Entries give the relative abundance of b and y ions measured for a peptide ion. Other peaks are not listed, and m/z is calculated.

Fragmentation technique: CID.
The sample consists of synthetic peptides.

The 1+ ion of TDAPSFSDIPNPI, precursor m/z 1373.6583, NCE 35
440.25 (rel. 8) (y4)
553.33 (rel. 4) (y5)
619.27 (rel. 2) (b6)
668.36 (rel. 1) (y6)
706.30 (rel. 1) (b7)
755.39 (rel. 3) (y7)
821.33 (rel. 5) (b8)
902.46 (rel. 3) (y8)
934.42 (rel. 100) (b9)
1031.47 (rel. 2) (b10)
1086.55 (rel. 23) (y10)
1145.51 (rel. 23) (b11)
1157.58 (rel. 11) (y11)
1242.56 (rel. 3) (b12)

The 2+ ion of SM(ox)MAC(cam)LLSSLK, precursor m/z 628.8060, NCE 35
235.07 (rel. 24) (b2)
260.20 (rel. 4) (y2)
347.23 (rel. 13) (y3)
366.12 (rel. 17) (b3)
410.73 (rel. 2) (y7(2+))
434.26 (rel. 51) (y4)
437.15 (rel. 16) (b4)
511.77 (rel. 7) (y9(2+))
547.34 (rel. 22) (y5)
585.29 (rel. 13) (y10(2+))
597.18 (rel. 37) (b5)
660.43 (rel. 20) (y6)
710.27 (rel. 8) (b6)
820.46 (rel. 61) (y7)
823.35 (rel. 26) (b7)
891.50 (rel. 55) (y8)
910.38 (rel. 8) (b8)
997.42 (rel. 3) (b9)
1022.54 (rel. 100) (y9)
1110.50 (rel. 6) (b10)

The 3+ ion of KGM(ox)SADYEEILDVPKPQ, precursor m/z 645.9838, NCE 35
244.13 (rel. 7) (y2)
342.19 (rel. 1) (y6(2+))
372.22 (rel. 1) (y3)
398.73 (rel. 4) (y7(2+))
455.27 (rel. 2) (y8(2+))
469.28 (rel. 76) (y4)
491.23 (rel. 1) (b5)
514.21 (rel. 7) (b9(2+))
568.35 (rel. 13) (y5)
570.75 (rel. 25) (b10(2+))
584.32 (rel. 3) (y10(2+))
606.26 (rel. 4) (b6)
627.29 (rel. 58) (b11(2+))
665.85 (rel. 1) (y11(2+))
683.37 (rel. 43) (y6)
684.80 (rel. 45) (b12(2+))
723.36 (rel. 2) (y12(2+))
734.34 (rel. 100) (b13(2+))
769.32 (rel. 3) (b7)
782.86 (rel. 53) (b14(2+))
796.46 (rel. 11) (y7)
802.40 (rel. 3) (y14(2+))
846.91 (rel. 11) (b15(2+))
895.44 (rel. 3) (b16(2+))
898.36 (rel. 2) (b8)
904.42 (rel. 3) (y16(2+))
909.54 (rel. 2) (y8)
1027.40 (rel. 10) (b9)
1140.49 (rel. 7) (b10)
1368.60 (rel. 2) (b12)
1467.67 (rel. 2) (b13)

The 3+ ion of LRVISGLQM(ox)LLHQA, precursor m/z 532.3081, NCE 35
185.13 (rel. 3) (b3(2+))
218.11 (rel. 2) (y2)
241.68 (rel. 1) (b4(2+))
270.19 (rel. 2) (b2)
285.19 (rel. 1) (b5(2+))
313.70 (rel. 1) (b6(2+))
355.17 (rel. 58) (y3)
364.69 (rel. 4) (y6(2+))
369.26 (rel. 4) (b3)
370.24 (rel. 9) (b7(2+))
428.72 (rel. 15) (y7(2+))
434.27 (rel. 13) (b8(2+))
468.26 (rel. 25) (y4)
482.34 (rel. 16) (b4)
485.26 (rel. 4) (y8(2+))
507.79 (rel. 23) (b9(2+))
513.77 (rel. 48) (y9(2+))
557.29 (rel. 5) (y10(2+))
564.33 (rel. 64) (b10(2+))
569.38 (rel. 4) (b5)
581.34 (rel. 10) (y5)
613.83 (rel. 4) (y11(2+))
620.88 (rel. 100) (b11(2+))
626.40 (rel. 6) (b6)
663.37 (rel. 3) (y12(2+))
689.41 (rel. 9) (b12(2+))
728.38 (rel. 13) (y6)
739.48 (rel. 12) (b7)
741.42 (rel. 3) (y13(2+))
753.43 (rel. 31) (b13(2+))
856.43 (rel. 5) (y7)
867.54 (rel. 4) (b8)

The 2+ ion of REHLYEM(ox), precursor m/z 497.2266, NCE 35
166.05 (rel. 30) (y1)
268.65 (rel. 5) (b4(2+))
286.15 (rel. 11) (b2)
295.10 (rel. 16) (y2)
350.18 (rel. 14) (b5(2+))
414.70 (rel. 100) (b6(2+))
419.18 (rel. 9) (y6(2+))
423.21 (rel. 34) (b3)
458.16 (rel. 76) (y3)
536.29 (rel. 99) (b4)
571.24 (rel. 27) (y4)
699.36 (rel. 92) (b5)
708.30 (rel. 11) (y5)
828.40 (rel. 55) (b6)
837.34 (rel. 4) (y6)

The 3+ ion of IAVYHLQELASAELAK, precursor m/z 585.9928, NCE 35
185.13 (rel. 7) (b2)
218.15 (rel. 1) (y2)
284.20 (rel. 2) (b3)
331.23 (rel. 2) (y3)
345.20 (rel. 2) (y7(2+))
401.74 (rel. 1) (y8(2+))
413.23 (rel. 6) (b7(2+))
447.26 (rel. 1) (b4)
460.28 (rel. 5) (y4)
477.76 (rel. 15) (b8(2+))
530.29 (rel. 2) (y10(2+))
531.31 (rel. 11) (y5)
534.30 (rel. 24) (b9(2+))
569.82 (rel. 13) (b10(2+))
613.33 (rel. 6) (b11(2+))
618.35 (rel. 38) (y6)
655.36 (rel. 3) (y12(2+))
689.38 (rel. 36) (y7)
697.40 (rel. 2) (b6)
713.37 (rel. 4) (b13(2+))
736.89 (rel. 20) (y13(2+))
769.91 (rel. 5) (b14(2+))
786.43 (rel. 100) (y14(2+))
802.47 (rel. 6) (y8)
805.43 (rel. 4) (b15(2+))
821.94 (rel. 31) (y15(2+))
825.46 (rel. 2) (b7)
931.51 (rel. 5) (y9)
954.50 (rel. 12) (b8)
1067.59 (rel. 1) (b9)

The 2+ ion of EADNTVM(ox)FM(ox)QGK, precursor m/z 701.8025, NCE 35
204.13 (rel. 2) (y2)
332.19 (rel. 11) (y3)
430.16 (rel. 3) (b4)
479.23 (rel. 22) (y4)
487.23 (rel. 1) (y8(2+))
531.20 (rel. 6) (b5)
544.25 (rel. 5) (y9(2+))
601.76 (rel. 17) (y10(2+))
626.30 (rel. 44) (y5)
630.27 (rel. 10) (b6)
637.28 (rel. 2) (y11(2+))
773.33 (rel. 100) (y6)
777.31 (rel. 5) (b7)
872.40 (rel. 38) (y7)
924.38 (rel. 3) (b8)
973.45 (rel. 20) (y8)
1071.41 (rel. 5) (b9)
1087.49 (rel. 7) (y9)
1199.47 (rel. 6) (b10)
1202.52 (rel. 4) (y10)
1256.49 (rel. 2) (b11)

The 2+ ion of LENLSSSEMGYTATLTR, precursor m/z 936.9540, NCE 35
276.17 (rel. 4) (y2)
357.18 (rel. 9) (b3)
389.25 (rel. 12) (y3)
470.26 (rel. 11) (b4)
490.30 (rel. 34) (y4)
557.29 (rel. 10) (b5)
561.34 (rel. 29) (y5)
644.33 (rel. 7) (b6)
662.38 (rel. 83) (y6)
702.33 (rel. 2) (y13(2+))
731.36 (rel. 6) (b7)
758.87 (rel. 2) (y14(2+))
815.89 (rel. 20) (y15(2+))
825.45 (rel. 38) (y7)
860.40 (rel. 17) (b8)
880.41 (rel. 2) (y16(2+))
882.47 (rel. 100) (y8)
991.44 (rel. 26) (b9)
1013.51 (rel. 68) (y9)
1048.46 (rel. 11) (b10)
1142.55 (rel. 35) (y10)
1211.52 (rel. 32) (b11)
1229.58 (rel. 40) (y11)
1312.57 (rel. 13) (b12)
1316.62 (rel. 52) (y12)
1383.61 (rel. 16) (b13)
1403.65 (rel. 58) (y13)
1484.66 (rel. 9) (b14)
1516.73 (rel. 8) (y14)
1597.74 (rel. 6) (b15)
1630.77 (rel. 2) (y15)
1698.79 (rel. 5) (b16)

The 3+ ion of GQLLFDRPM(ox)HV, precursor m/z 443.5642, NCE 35
186.09 (rel. 24) (b2)
299.17 (rel. 13) (b3)
328.17 (rel. 2) (y5(2+))
385.68 (rel. 7) (y6(2+))
412.26 (rel. 5) (b4)
415.73 (rel. 2) (b7(2+))
459.22 (rel. 43) (y7(2+))
515.76 (rel. 54) (y8(2+))
572.30 (rel. 100) (y9(2+))
674.35 (rel. 2) (b6)